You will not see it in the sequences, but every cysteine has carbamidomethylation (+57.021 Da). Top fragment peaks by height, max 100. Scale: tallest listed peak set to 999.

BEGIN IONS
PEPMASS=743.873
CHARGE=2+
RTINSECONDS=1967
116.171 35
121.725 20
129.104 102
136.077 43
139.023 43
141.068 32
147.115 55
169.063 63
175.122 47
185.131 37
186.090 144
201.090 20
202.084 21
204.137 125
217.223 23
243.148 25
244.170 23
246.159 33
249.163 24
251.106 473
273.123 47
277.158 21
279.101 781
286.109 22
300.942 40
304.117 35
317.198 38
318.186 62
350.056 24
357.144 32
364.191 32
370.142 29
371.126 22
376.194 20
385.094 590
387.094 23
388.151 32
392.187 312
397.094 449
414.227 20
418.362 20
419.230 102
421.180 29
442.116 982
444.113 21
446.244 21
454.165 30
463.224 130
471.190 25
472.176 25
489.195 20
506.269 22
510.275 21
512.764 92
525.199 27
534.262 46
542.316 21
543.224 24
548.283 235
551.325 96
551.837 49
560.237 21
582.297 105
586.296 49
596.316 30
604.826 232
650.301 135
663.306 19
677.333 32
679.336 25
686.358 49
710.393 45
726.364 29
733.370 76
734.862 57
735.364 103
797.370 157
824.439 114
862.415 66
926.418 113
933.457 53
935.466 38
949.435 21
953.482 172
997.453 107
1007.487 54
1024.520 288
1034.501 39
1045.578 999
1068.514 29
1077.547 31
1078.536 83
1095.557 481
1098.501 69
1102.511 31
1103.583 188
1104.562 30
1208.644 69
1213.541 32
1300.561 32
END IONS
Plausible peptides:
- DYIAAENKYTNGK (99%)
Modified residues: none
Molecular formula: C65H99N17O23
Calculated mass: 1485.7100 Da
Bond coverage: 11 of 12
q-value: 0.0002
Protein match: Lipoprotein (RAK27_10515, A0AAW9K2Y8)
Location: 84-96
Species: Carnobacterium maltaromaticum
Precursor neutral mass: 1485.731 Da
Residues the ladder does not order: T10-N11
Peak identities:
  129.104 y1-18
  136.077 Imm-Y
  147.115 y1
  185.131 internal-IA
  201.090 internal-AE
  204.137 y2
  243.148 internal-NK
  249.163 internal-YI-28
  251.106 a2
  277.158 internal-YI
  279.101 b2
  364.191 a3
  392.187 b3
  419.230 y4
  463.224 b4
  506.269 a5
  512.764 y9^2
  534.262 b5
  548.283 y10^2
  582.297 y5
  596.316 y11-17^2
  604.826 y11^2
  663.306 b6
  686.358 y12^2
  710.393 y6
  734.862 precursor-18^2
  735.364 precursor-17^2
  824.439 y7
  935.466 y8-18
  953.482 y8
  1007.487 y9-17
  1024.520 y9
  1068.514 b9
  1077.547 y10-18
  1078.536 y10-17
  1095.557 y10
  1208.644 y11
Apparently also in the isolation window: ANSDTAEFGM[Oxidation]EAAR, charge 2, m/z 743.33; its peaks: y1 175.122, b2 186.090, y2 246.159, b3 273.123, y3 317.198, b4 388.151, y4 446.244, b6 560.237, y6 650.301, y7 797.370, y8 926.418, y9 997.453, y10 1098.501, y12 1300.561

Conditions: Conditions of this sample: material: bacterial cells; medium: meat simulation medium; time: exponential growth phase. Digestion of the proteins employed trypsin. Fragmentation: HCD; instrument: Q Exactive HF-X.